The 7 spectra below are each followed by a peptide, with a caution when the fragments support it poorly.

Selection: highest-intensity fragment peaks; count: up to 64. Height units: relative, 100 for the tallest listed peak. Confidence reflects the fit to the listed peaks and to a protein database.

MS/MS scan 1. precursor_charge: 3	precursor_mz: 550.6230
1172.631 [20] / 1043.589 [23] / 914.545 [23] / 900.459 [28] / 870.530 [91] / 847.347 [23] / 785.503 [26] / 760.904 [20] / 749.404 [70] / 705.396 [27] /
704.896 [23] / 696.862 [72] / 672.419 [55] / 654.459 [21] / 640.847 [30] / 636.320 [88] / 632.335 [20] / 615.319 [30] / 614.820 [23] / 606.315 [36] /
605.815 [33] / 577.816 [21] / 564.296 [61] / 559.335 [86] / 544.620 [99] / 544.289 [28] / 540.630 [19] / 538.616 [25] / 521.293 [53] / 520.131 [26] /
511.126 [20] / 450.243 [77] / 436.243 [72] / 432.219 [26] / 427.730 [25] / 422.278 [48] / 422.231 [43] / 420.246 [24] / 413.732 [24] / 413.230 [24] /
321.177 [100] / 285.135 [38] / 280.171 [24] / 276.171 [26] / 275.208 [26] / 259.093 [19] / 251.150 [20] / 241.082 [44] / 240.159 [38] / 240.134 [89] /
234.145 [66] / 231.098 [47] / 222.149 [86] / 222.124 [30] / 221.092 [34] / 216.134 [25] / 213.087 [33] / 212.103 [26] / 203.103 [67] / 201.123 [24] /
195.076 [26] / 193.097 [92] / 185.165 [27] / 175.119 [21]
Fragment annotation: b2-H2O at 240.134, y2 at 275.208, y4^2 at 280.171, HFK internal at 413.230, y3 at 422.278, precursor-H2O^3 at 544.620, y4 at 559.335, y9-H2O^2 at 577.816, y5 at 672.419, y11^2 at 696.862, y12^2 at 760.904, y6 at 785.503, b7-H2O at 847.347, y7 at 914.545, y8 at 1043.589, y9 at 1172.631
Likeliest peptide: Q(+0.98)KGYEEEIIHFKK - very likely

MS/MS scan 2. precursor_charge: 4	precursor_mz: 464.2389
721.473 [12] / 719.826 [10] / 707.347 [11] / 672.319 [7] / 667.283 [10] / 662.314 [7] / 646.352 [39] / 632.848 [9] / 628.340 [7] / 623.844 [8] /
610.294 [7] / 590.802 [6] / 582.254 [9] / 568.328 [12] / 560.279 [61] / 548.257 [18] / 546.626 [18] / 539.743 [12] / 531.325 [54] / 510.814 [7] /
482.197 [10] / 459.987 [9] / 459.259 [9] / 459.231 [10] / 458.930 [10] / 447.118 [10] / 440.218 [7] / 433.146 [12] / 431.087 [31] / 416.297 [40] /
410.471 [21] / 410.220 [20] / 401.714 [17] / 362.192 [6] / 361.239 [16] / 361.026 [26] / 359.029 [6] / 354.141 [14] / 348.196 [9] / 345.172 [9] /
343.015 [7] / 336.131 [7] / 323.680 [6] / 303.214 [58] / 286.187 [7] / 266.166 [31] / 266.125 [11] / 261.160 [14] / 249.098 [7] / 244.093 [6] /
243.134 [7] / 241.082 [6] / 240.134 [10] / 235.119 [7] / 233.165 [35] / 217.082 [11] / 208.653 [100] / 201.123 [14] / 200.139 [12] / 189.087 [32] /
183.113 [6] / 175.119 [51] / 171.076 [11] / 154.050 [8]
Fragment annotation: y1 at 175.119, a2 at 189.087, y3-NH3^2 at 200.139, y3^2 at 208.653, b2 at 217.082, LE internal at 243.134, EN internal at 244.093, HQ internal at 266.125, y4^2 at 266.166, y2-NH3 at 286.187, y2 at 303.214, y5^2 at 323.680, b3-H2O at 336.131, b3 at 354.141, b6^2 at 362.192, y13^4 at 410.220, y13^4 iso1 at 410.471, y3 at 416.297, precursor-NH3^4 at 459.987, b4 at 482.197, y4 at 531.325, b9-NH3^2 at 539.743, y13^3 at 546.626, b9^2 at 548.257, b5 at 610.294, y5-H2O at 628.340, y5 at 646.352, b11^2 at 662.314, b12^2 at 719.826
Likeliest peptide: SEHQKLEENIDN(+0.98)IKR - near certain

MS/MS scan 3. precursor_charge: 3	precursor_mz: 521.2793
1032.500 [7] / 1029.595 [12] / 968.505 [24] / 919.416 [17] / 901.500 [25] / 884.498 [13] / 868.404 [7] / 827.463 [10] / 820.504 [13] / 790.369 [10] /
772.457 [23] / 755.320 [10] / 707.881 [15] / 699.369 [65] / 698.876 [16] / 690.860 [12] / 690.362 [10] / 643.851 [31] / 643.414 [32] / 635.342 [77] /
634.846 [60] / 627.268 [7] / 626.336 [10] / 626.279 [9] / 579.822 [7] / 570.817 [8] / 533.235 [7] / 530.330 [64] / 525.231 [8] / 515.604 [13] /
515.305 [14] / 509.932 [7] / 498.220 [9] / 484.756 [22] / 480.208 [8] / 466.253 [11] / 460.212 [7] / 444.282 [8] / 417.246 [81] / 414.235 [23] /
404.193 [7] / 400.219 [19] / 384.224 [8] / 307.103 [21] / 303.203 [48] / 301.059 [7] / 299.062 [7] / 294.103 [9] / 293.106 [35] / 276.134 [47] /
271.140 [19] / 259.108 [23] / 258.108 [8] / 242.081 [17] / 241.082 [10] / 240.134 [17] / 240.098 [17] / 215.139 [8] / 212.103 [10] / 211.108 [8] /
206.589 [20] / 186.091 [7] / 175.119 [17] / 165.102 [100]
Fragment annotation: QE-H2O internal at 240.098, QE internal at 258.108, b2-NH3 at 259.108, NK(+27.99) internal at 271.140, b2 at 276.134, y2 at 303.203, INK(+27.99) internal at 384.224, y3-NH3 at 400.219, b3 at 404.193, y3 at 417.246, b7^2 at 460.212, y8^2 at 515.305, precursor-NH3^3 at 515.604, y4 at 530.330, b4 at 533.235, y9-H2O^2 at 570.817, y9^2 at 579.822, y10-H2O^2 at 634.846, y10-NH3^2 at 635.342, y5 at 643.414, y10^2 at 643.851, y11-H2O^2 at 698.876, y11^2 at 707.881, y6 at 772.457, b6 at 790.369, y7 at 901.500, b7 at 919.416, y8 at 1029.595, b8 at 1032.500
Likeliest peptide: FQQEKEELINK(+27.99)K - very likely

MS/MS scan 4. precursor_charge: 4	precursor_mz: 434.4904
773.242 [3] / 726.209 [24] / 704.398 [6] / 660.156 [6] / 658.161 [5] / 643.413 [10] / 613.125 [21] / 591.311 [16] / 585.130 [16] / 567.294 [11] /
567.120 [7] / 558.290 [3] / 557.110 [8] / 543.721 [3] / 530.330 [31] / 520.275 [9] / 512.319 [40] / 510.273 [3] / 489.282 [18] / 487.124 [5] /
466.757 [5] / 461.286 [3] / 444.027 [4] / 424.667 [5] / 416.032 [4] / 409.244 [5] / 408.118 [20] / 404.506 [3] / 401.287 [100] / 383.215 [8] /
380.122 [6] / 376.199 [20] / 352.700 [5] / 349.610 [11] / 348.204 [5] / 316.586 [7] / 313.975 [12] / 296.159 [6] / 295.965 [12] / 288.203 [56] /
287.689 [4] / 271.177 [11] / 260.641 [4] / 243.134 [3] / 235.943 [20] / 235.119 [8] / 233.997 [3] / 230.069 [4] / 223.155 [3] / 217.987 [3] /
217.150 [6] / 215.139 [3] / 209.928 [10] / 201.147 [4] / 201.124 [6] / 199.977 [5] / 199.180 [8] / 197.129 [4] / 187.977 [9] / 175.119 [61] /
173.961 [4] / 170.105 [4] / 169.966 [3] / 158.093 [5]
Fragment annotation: y1-NH3 at 158.093, y1 at 175.119, y4^2 at 260.641, y5^2 at 296.159, a3 at 348.204, y6^2 at 352.700, b3 at 376.199, y3 at 383.215, y7^2 at 409.244, a4 at 461.286, y8^2 at 466.757, b4 at 489.282, y9^2 at 510.273, y4 at 520.275, y11-H2O^2 at 558.290, y11^2 at 567.294, y5 at 591.311, y6 at 704.398
Likeliest peptide: (+27.99)-LPHIIGGSDLIAHHAR - very likely

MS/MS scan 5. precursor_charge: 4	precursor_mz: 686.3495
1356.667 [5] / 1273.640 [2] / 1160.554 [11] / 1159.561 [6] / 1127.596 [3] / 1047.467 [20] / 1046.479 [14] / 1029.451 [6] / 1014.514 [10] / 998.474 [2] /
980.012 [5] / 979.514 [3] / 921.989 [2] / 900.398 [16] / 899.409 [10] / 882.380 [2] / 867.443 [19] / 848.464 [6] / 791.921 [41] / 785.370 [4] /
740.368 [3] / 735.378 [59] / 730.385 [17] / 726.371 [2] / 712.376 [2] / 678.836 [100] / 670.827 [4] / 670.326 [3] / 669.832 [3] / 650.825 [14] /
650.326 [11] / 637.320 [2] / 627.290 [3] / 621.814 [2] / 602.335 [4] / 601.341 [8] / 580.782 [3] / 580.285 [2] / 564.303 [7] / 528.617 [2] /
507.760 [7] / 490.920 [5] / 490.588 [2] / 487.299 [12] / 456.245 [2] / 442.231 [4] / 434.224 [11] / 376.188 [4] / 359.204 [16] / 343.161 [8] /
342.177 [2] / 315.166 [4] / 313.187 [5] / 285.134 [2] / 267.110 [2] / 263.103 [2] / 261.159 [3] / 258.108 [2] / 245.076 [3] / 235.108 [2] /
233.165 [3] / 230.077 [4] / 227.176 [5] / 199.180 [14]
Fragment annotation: IL-CO internal at 199.180, IL internal at 227.176, GGD internal at 230.077, FI-CO internal at 233.165, DF-CO internal at 235.108, EN(+0.98) internal at 245.076, QE internal at 258.108, FI internal at 261.159, DF internal at 263.103, HE internal at 267.110, FH internal at 285.134, b3 at 313.187, y3-NH3 at 342.177, LGGD internal at 343.161, y3 at 359.204, DFI internal at 376.188, y7^2 at 434.224, b4 at 442.231, y4 at 487.299, y13^3 at 490.588, y8^2 at 507.760, y9^2 at 564.303, y5 at 601.341, y10^2 at 621.814, y11^2 at 650.326, y11^2 iso1 at 650.825, y12-H2O^2 at 669.832, y12-NH3^2 at 670.326, y12-NH3^2 iso1 at 670.827, y12^2 at 678.836, y6-H2O at 712.376, y13-H2O^2 at 726.371, y6 at 730.385, y13^2 at 735.378, b7 at 785.370, y14^2 at 791.921, y15^2 at 848.464, y7 at 867.443, b8-H2O at 882.380, b8 at 900.398, y16^2 at 921.989, y17^2 at 979.514, y17^2 iso1 at 980.012, y8 at 1014.514, b9-H2O at 1029.451, b9 at 1047.467, y9 at 1127.596, b10 at 1160.554, b11 at 1273.640, y12 at 1356.667
Likeliest peptide: LAQEN(+0.98)EVDFILLGGDLFHENKPSR - very likely

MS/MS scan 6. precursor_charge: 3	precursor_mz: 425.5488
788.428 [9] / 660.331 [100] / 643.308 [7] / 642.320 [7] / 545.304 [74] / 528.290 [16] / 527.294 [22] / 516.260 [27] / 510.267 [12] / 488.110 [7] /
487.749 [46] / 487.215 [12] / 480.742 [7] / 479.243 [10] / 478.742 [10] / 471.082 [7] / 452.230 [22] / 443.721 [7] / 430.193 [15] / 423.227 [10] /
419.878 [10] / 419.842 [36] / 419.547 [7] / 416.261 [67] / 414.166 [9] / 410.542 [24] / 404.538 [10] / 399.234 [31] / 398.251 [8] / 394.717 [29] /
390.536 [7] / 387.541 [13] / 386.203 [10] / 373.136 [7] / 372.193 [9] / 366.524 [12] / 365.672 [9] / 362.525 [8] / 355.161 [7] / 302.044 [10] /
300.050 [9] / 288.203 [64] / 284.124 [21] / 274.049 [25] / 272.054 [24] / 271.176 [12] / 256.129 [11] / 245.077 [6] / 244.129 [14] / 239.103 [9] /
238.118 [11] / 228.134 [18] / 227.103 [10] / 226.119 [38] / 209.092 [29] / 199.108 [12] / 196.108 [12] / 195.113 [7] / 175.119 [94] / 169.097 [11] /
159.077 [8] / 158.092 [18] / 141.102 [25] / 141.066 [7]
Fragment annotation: y1-NH3 at 158.092, y1 at 175.119, DK internal at 244.129, DE internal at 245.077, y2-NH3 at 271.176, b2-NH3 at 284.124, y2 at 288.203, b3-NH3 at 355.161, b6^2 at 365.672, DEQ internal at 373.136, y6-NH3^2 at 386.203, y6^2 at 394.717, y3-H2O at 398.251, y3-NH3 at 399.234, y3 at 416.261, precursor-H2O^3 at 419.547, precursor-NH3^3 at 419.878, b7^2 at 430.193, y7-NH3^2 at 443.721, y7^2 at 452.230, y8-H2O^2 at 478.742, y8-H2O^2 iso1 at 479.243, b4 at 487.215, y8^2 at 487.749, y4-H2O at 527.294, y4 at 545.304, y5-H2O at 642.320, y5-NH3 at 643.308, y5 at 660.331, y6 at 788.428
Likeliest peptide: (+57.02)-DKADKDEQIR - toss-up; DK(+57.02)ADKDEQIR - long shot

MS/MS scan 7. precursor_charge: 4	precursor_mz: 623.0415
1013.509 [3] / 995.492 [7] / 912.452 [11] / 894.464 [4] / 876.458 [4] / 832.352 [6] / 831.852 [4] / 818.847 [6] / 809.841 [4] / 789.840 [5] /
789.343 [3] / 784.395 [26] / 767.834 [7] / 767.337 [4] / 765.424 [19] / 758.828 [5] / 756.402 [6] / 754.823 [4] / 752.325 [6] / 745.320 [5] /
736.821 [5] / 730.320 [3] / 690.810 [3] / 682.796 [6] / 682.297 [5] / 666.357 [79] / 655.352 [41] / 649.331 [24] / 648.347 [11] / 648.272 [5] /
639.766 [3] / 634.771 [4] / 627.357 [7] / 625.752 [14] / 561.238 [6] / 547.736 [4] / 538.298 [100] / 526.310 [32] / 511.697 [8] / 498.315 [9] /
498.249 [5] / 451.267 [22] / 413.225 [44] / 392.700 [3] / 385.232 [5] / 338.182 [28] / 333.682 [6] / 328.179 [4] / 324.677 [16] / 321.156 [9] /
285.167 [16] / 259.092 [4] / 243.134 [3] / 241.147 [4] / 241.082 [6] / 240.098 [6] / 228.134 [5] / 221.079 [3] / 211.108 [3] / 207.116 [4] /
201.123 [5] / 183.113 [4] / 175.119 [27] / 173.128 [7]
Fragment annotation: TV-CO internal at 173.128, y1 at 175.119, TV-H2O internal at 183.113, TV internal at 201.123, b3^2 at 207.116, VQ internal at 228.134, EE-H2O internal at 241.082, LE internal at 243.134, EE internal at 259.092, b2 at 285.167, y2-NH3 at 321.156, y5-H2O^2 at 324.677, b5^2 at 328.179, y5^2 at 333.682, y2 at 338.182, a3 at 385.232, b6^2 at 392.700, b3 at 413.225, y3 at 451.267, b8-H2O^2 at 498.249, a4 at 498.315, b4 at 526.310, y4 at 538.298, a5 at 627.357, y5-H2O at 648.347, y5-NH3 at 649.331, b5 at 655.352, y5 at 666.357, y12-NH3^2 at 730.320, a6 at 756.402, y6 at 765.424, b6 at 784.395, b13-NH3^2 at 789.840, y7-H2O at 876.458, y7 at 894.464, b7 at 912.452, b8-H2O at 995.492, b8 at 1013.509
Likeliest peptide: RQQLEEQTVELSTEVQSLYR with an iron(III) ion in place of three protons (+52.911 Da); the site is not settled - very likely

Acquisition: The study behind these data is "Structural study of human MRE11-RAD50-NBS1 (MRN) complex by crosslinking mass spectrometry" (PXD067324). Sample origin: Homo sapiens. MRN (Expi293F) with 80 bp dsDNA, ATP and ATM crosslinked with BS3, SDS-PAGE, in-gel trypsin digestion, C18 StageTips; EASY-nLC 1200 55 cm C18 column, Orbitrap Exploris 480 DDA top10, stepped HCD; xiSEARCH crosslink search. Digested with trypsin. Note that the instrument was Orbitrap Exploris 480. Fragment peaks have been charge-reduced to 1+ wherever their charge could be determined.